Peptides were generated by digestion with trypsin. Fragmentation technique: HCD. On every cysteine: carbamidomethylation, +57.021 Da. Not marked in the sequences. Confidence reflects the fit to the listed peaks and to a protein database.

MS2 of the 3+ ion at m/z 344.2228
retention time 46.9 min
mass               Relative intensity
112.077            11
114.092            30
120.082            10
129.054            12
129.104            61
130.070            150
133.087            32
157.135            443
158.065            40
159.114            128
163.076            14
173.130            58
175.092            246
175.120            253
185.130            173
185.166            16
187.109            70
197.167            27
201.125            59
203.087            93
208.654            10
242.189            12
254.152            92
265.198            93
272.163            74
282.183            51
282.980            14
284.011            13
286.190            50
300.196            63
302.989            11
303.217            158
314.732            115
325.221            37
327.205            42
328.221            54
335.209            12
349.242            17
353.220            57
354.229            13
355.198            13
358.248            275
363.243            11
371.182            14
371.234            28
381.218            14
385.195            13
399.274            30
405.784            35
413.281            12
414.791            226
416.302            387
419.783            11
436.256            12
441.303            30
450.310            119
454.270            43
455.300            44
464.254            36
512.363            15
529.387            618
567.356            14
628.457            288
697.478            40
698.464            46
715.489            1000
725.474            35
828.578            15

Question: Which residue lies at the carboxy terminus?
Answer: R (arginine).

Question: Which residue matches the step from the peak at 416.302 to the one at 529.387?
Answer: The gap comes to 113.085. The residue that fits is leucine or isoleucine (L/I), residue mass 113.084.

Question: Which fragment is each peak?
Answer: 157.135 int AL-CO; 159.114 int SV-CO; 173.130 int LS-CO; 175.092 a2; 175.120 y1; 185.130 int AL; 187.109 int SV; 201.125 int LS; 203.087 b2; 208.654 y3++; 242.189 int LK; 254.152 int ALS-H2O; 265.198 y4++; 272.163 int ALS; 282.183 int LSV-H2O; 286.190 y2-NH3; 300.196 int LSV; 303.217 y2; 314.732 y5++; 349.242 y6-H2O++; 358.248 y6++; 371.234 int ALSV; 385.195 b4-H2O; 399.274 y3-NH3; 405.784 y7-H2O++; 413.281 int LSVL; 414.791 y7++; 416.302 y3; 441.303 y8-H2O++; 450.310 y8++; 512.363 y4-NH3; 529.387 y4; 628.457 y5; 697.478 y6-H2O; 698.464 y6-NH3; 715.489 y6; 828.578 y7

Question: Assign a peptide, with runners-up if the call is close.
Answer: MALSVLLKR
Est. probability: 0.99
Alternative assignments: none close

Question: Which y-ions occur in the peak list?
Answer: y1, y2, y3, y4, y5, y6, y7 and y8.

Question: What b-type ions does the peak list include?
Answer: b2.

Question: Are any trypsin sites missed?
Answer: 1 altogether: after K8.